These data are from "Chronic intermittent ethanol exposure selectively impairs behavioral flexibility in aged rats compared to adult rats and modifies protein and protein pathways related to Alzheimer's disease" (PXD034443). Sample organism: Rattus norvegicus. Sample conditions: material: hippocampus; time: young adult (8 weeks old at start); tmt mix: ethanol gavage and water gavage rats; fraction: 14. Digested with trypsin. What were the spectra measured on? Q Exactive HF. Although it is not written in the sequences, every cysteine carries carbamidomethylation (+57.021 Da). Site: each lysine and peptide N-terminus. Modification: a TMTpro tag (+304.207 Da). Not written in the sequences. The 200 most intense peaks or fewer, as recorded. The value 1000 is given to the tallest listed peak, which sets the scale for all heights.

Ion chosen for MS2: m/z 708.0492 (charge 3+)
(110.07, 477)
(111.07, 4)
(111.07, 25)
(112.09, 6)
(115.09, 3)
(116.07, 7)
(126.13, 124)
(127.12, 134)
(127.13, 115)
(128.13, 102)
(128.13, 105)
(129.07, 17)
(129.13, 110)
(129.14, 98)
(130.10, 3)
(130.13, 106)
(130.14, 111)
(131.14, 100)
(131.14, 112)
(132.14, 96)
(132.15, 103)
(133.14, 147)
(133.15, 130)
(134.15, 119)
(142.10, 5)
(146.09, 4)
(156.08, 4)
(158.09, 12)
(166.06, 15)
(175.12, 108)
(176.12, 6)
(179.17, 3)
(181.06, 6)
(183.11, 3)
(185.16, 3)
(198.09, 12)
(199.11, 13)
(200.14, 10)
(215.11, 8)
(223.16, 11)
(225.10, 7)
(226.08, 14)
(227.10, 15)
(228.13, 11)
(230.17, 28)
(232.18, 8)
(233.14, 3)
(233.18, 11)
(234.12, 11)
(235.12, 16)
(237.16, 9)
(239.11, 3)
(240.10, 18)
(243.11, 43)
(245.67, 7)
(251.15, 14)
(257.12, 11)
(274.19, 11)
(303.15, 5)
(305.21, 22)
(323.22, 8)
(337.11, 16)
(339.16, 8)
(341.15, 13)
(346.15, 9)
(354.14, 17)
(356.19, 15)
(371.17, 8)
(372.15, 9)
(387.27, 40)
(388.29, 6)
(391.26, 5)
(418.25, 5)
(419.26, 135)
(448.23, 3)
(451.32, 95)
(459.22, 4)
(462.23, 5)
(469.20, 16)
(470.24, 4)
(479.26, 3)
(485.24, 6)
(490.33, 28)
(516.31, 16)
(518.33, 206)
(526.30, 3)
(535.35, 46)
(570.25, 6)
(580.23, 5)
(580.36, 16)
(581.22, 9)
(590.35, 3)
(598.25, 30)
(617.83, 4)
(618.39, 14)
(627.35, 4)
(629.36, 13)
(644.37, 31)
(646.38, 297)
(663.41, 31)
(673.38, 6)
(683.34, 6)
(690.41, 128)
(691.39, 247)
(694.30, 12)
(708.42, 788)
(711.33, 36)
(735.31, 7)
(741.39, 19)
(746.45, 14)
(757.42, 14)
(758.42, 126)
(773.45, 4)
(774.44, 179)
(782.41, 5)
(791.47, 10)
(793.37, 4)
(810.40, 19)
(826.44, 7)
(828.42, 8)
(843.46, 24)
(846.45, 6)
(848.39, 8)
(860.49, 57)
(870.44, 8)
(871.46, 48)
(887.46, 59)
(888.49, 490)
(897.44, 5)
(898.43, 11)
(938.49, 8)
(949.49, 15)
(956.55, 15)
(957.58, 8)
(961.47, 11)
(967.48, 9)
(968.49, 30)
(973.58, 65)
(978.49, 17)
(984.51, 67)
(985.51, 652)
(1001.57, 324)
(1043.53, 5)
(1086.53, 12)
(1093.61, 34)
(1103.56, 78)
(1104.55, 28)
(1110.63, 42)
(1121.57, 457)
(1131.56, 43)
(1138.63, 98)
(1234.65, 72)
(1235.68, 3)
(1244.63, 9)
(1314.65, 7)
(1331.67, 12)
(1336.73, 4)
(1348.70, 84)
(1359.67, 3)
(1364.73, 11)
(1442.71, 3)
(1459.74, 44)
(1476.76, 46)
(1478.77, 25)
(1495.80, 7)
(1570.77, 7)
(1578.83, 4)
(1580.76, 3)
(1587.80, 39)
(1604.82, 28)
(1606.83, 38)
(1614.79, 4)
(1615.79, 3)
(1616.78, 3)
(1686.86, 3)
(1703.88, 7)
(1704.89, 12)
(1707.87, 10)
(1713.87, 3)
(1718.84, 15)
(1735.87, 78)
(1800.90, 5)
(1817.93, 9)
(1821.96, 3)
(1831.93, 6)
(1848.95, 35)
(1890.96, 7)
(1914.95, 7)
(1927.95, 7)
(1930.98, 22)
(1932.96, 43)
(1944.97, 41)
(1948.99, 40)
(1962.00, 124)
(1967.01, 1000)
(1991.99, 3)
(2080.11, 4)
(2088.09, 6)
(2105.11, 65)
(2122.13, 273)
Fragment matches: 175.12: y1 | 274.19: y2 | 387.27: y3 | 516.31: y4 | 644.37: y5 | 758.42: y6 | 887.46: y7 | 984.51: y8 | 1121.57: y9 | 1234.65: y10 | 617.83: y10++ | 1348.70: y11 | 1476.76: y12 | 1604.82: y13 | 1703.88: y14 | 419.26: b1 | 518.33: b2 | 646.38: b3 | 774.44: b4 | 888.49: b5 | 1001.57: b6 | 1138.63: b7 | 1235.68: b8 | 1364.73: b9 | 1478.77: b10 | 1606.83: b11 | 1735.87: b12 | 1848.95: b13 | 158.09: y1-NH3 | 627.35: y5-NH3 | 741.39: y6-NH3 | 870.44: y7-NH3 | 967.48: y8-NH3 | 1103.56: y9-H2O | 1331.67: y11-NH3 | 1459.74: y12-NH3 | 1587.80: y13-NH3 | 1686.86: y14-NH3 | 629.36: b3-NH3 | 757.42: b4-NH3 | 871.46: b5-NH3 | 1718.84: b12-NH3 | 1831.93: b13-NH3 | 1930.98: b14-NH3 | 391.26: a1 | 490.33: a2 | 618.39: a3 | 746.45: a4 | 860.49: a5 | 973.58: a6 | 1110.63: a7 | 1336.73: a9 | 1578.83: a11 | 1707.87: a12 | 2122.13: parent | 199.11: internal PE-CO | 200.14: internal VQ-CO | 215.11: internal QN-CO | 223.16: internal IH-CO | 227.10: internal PE | 228.13: internal VQ | 235.12: internal HP | 243.11: internal QN | 251.15: internal IH | 257.12: internal QQ | 341.15: internal PEN | 354.14: internal ENQ-H2O | 371.17: internal QQN | 372.15: internal ENQ | 469.20: internal PENQ | 470.24: internal VQQN | 485.24: internal NQEL | 598.25: internal PENQE | 711.33: internal PENQEL | 110.07: imm H | 112.09: imm R-NH3 | 305.21: cleaved tag | 126.13: reporter ion | 127.12: reporter ion | 127.13: reporter ion | 128.13: reporter ion | 128.13: reporter ion | 129.13: reporter ion | 129.14: reporter ion | 130.13: reporter ion | 130.14: reporter ion | 131.14: reporter ion | 131.14: reporter ion | 132.14: reporter ion | 132.15: reporter ion | 133.14: reporter ion | 133.15: reporter ion | 134.15: reporter ion | 111.07: imm H isotope | 176.12: y1 isotope | 1704.89: y14 isotope
Ranking:
#1 NVQQNIHPENQELVR (99%)
Modifications: only the fixed ones; Theoretical neutral mass: 2121.1252 Da; Mass error: +0.3 ppm; Backbone bonds with an ion: 14 of 14; Measured neutral mass: 2121.126 Da; Order not fixed by the main ion series: none